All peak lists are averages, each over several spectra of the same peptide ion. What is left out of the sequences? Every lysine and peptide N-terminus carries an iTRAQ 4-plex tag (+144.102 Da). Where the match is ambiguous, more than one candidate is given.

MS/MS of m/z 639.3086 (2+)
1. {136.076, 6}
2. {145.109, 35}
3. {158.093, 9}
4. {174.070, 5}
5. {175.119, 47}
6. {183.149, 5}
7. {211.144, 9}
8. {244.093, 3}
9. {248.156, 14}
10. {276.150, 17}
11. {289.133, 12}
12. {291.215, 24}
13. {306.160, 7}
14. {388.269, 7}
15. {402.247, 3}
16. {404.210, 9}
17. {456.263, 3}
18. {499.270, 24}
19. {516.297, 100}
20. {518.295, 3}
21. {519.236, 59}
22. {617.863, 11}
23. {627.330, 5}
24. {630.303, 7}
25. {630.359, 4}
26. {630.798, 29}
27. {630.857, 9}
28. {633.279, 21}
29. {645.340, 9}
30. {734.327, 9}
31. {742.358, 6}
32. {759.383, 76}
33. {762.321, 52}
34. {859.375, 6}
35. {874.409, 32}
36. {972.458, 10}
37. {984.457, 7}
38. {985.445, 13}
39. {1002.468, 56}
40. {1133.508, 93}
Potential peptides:
#1 MQDNEPLMR (0.99)
Mods: only the fixed ones
Elemental formula: C49[13C]3H88N15[15N]O17S2
Ions assigned: 175.119 y1, 306.160 y2, 516.297 y4, 645.340 y5, 759.383 y6, 874.409 y7, 1002.468 y8, 276.150 b1, 404.210 b2, 519.236 b3, 633.279 b4, 762.321 b5, 859.375 b6, 972.458 b7, 158.093 y1-NH3, 289.133 y2-NH3, 499.270 y4-NH3, 627.330 y5-H2O, 742.358 y6-NH3, 984.457 y8-H2O, 985.445 y8-NH3, 248.156 a1, 734.327 a5, 630.303 prec-H2O 2+, 630.798 prec-NH3 2+, 183.149 int. PL-CO, 211.144 int. PL, 244.093 int. QD, 145.109 cleaved tag

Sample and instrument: The sample under study is from Plasmodium falciparum. Fragmentation: HCD.